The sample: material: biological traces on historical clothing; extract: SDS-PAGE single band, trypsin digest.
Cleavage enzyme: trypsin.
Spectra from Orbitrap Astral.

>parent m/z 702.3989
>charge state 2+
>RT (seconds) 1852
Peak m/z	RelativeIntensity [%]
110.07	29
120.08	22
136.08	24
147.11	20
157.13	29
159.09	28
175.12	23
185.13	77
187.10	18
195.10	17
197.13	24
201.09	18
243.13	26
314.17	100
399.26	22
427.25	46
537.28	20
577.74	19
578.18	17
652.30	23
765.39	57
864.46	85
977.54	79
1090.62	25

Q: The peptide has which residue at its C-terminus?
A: R, arginine.

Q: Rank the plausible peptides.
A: LAEIIVLDQFSR
Estimated confidence: 0.99
Also possible: none in contention

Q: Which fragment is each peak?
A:
314.17  b3
864.46  y7
977.54  y8
185.13  b2
765.39  y6
427.25  b4
157.13  a2
243.13  internal-EI
1090.62  y9
652.30  y5
175.12  y1
399.26  a4
120.08  F immonium
537.28  y4
201.09  internal-AE

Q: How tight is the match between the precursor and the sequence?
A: Error +0.9 ppm vs. calculated m/z 702.3983.

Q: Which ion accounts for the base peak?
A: m/z 314.17 corresponds to b3, i.e. the first 3 residues (LAE), charge 1+.